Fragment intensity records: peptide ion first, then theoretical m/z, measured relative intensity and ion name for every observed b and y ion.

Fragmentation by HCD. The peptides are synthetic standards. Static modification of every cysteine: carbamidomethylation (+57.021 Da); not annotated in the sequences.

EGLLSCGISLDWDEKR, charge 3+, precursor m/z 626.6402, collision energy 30
175.119 6 y1+
187.071 15 b2+
300.155 14 b3+
303.214 6 y2+
367.185 3 y5++
413.239 1 b4+
424.698 2 y6++
432.257 6 y3+
481.241 4 y7++
524.757 12 y8++
547.283 6 y4+
581.299 3 y9++
609.809 22 y10++
689.825 37 y11++
733.341 100 y12++
789.883 26 y13++
846.425 4 y14++
848.390 22 y6+
874.935 1 y15++
961.474 13 y7+
1048.506 35 y8+
1161.590 3 y9+
1218.611 10 y10+

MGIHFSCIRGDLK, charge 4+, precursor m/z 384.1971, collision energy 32
147.113 86 y1+
189.069 2 b2+
220.110 1 b4++
260.197 100 y2+
351.219 1 y6++
375.224 1 y3+
411.545 28 y10+++
431.234 4 y7++
432.245 5 y4+
439.212 2 b4+
468.247 2 y12+++
474.750 21 y8++
548.284 22 y9++
588.346 3 y5+
616.814 13 y10++
701.430 5 y6+
861.461 7 y7+
948.493 19 y8+
1095.562 9 y9+

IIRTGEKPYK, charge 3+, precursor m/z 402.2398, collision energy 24
147.113 7 y1+
192.142 1 b3++
204.118 4 y3++
227.175 2 b2+
242.666 1 b4++
268.166 2 y4++
271.176 1 b5++
310.176 3 y2+
332.687 1 y5++
335.698 1 b6++
361.198 1 y6++
383.277 2 b3+
399.745 3 b7++
407.229 21 y3+
411.721 1 y7++
448.272 2 b8++
484.324 1 b4+
489.772 31 y8++
529.803 7 b9++
535.324 3 y4+
541.346 2 b5+
546.314 100 y9++
664.366 1 y5+
670.388 10 b6+
721.388 1 y6+
798.483 3 b7+
822.436 1 y7+

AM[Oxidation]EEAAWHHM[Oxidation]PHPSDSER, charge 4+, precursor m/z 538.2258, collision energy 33
175.119 21 y1+
219.080 30 b2+
345.656 100 y6++
348.122 7 b3+
391.194 25 y3+
414.186 8 y7++
449.195 18 y11+++
462.712 9 y8++
506.221 44 y4+
511.221 20 y12+++
534.900 17 y13+++
536.230 9 y9++
558.579 33 y14+++
593.253 31 y5+
601.594 31 y15+++
604.759 36 y10++
644.608 99 y16+++
673.289 52 y11++
690.305 95 y6+
693.620 17 y17+++
766.328 13 y12++
801.847 8 y13++
837.366 15 y14++
924.417 23 y8+

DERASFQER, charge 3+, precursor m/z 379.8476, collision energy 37
175.119 100 y1+
201.093 4 b3++
245.077 9 b2+
304.162 59 y2+
401.178 53 b3+
432.220 75 y3+
447.233 6 y7++
472.215 17 b4+
482.212 3 b8++
559.247 43 b5+
579.289 18 y4+
666.321 7 y5+
706.315 3 b6+
737.358 5 y6+

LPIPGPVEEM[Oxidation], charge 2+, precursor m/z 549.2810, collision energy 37
166.053 100 y1+
211.144 57 b2+
295.096 8 y2+
324.228 7 b3+
421.281 4 b4+
424.138 1 y3+
478.302 18 b5+
620.260 4 y5+
674.424 10 b7+
677.281 2 y6+
774.334 12 y7+
803.466 9 b8+
932.509 5 b9+

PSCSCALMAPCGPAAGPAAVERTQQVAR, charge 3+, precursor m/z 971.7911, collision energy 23
175.119 2 y1+
185.092 2 b2+
246.156 1 y2+
345.123 4 b3+
429.749 1 y7++
432.155 2 b4+
579.323 1 y10++
592.185 2 b5+
663.223 7 b6+
663.368 3 y12++
691.879 4 y13++
776.307 12 b7+
811.442 4 y16++
839.953 4 y17++
907.347 9 b8+
919.968 3 y18++
968.495 100 y19++
978.384 19 b9+
1004.013 50 y20++
1069.533 39 y21++
1126.075 16 y22++
1161.594 9 y23++
1241.609 7 y24++
1285.125 8 y25++
1365.141 3 y26++
1408.657 2 y27++

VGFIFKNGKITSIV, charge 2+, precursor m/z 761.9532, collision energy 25
231.170 11 y2+
304.166 48 b3+
417.250 27 b4+
419.250 8 y4+
564.318 15 b5+
603.356 10 b11++
610.374 12 y11++
646.872 28 b12++
683.908 8 y12++
703.414 100 b13++
712.419 31 y13++
717.451 9 y7+
831.493 20 y8+
959.588 15 y9+
991.572 13 b9+
1104.656 21 b10+
1106.657 26 y10+
1205.704 9 b11+

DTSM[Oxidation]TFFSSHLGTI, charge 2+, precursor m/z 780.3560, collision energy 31
132.102 14 y1+
217.082 21 b2+
233.150 19 y2+
304.114 7 b3+
451.149 7 b4+
540.314 35 y5+
627.346 36 y6+
714.378 78 y7+
861.446 100 y8+
1008.515 59 y9+
1109.563 60 y10+
1327.562 5 b12+

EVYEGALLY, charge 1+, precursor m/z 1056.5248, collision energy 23
182.081 1 y1+
229.118 1 b2+
295.165 3 y2+
392.182 4 b3+
408.249 2 y3+
479.286 1 y4+
521.224 7 b4+
536.308 5 y5+
578.246 6 b5+
649.283 64 b6+
665.350 9 y6+
762.367 100 b7+
828.414 8 y7+
875.451 72 b8+

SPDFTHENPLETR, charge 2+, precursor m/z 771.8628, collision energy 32
175.119 28 y1+
185.092 19 b2+
276.167 90 y2+
300.119 88 b3+
405.209 23 y3+
447.187 21 b4+
498.249 48 y8++
513.220 4 b9++
548.235 12 b5+
548.773 24 y9++
615.346 76 y5+
622.307 55 y10++
679.820 33 y11++
685.294 15 b6+
728.347 31 y12++
729.389 95 y6+
814.337 21 b7+
858.432 100 y7+
928.380 22 b8+
995.490 95 y8+
1096.538 70 y9+
1243.607 19 y10+
1267.559 12 b11+
1358.634 26 y11+

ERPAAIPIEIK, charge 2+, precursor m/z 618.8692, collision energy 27
147.113 40 y1+
260.197 77 y2+
286.151 26 b2+
319.685 2 b6++
368.211 24 b7++
389.239 14 y3+
424.753 7 b8++
454.241 1 b4+
476.297 5 y9++
489.274 21 b9++
502.324 2 y4+
525.278 5 b5+
545.816 4 b10++
554.348 47 y10++
599.376 36 y5+
638.362 73 b6+
712.460 2 y6+
735.415 1 b7+
783.497 2 y7+
848.499 23 b8+
854.535 1 y8+
951.587 26 y9+
977.541 100 b9+
1090.625 26 b10+

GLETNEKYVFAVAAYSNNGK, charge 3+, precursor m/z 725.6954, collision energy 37
147.113 23 y1+
171.113 43 b2+
204.134 32 y2+
300.155 12 b3+
318.177 51 y3+
401.203 6 b4+
432.220 40 y4+
515.246 4 b5+
517.761 6 b9++
519.252 100 y5+
591.295 7 b10++
626.814 7 b11++
644.289 15 b6+
682.315 96 y6+
753.353 96 y7+
772.384 14 b7+
824.390 94 y8+
923.458 23 y9+
935.447 39 b8+
938.465 4 y17++
994.495 13 y10+
1034.515 42 b9+
1141.564 8 y11+
1181.584 13 b10+
1252.621 30 b11+

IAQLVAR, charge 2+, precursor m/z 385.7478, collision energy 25
175.119 8 y1+
185.128 32 b2+
246.156 16 y2+
293.687 10 y5++
313.187 17 b3+
329.206 4 y6++
345.224 27 y3+
426.271 2 b4+
458.309 54 y4+
586.367 100 y5+
657.404 83 y6+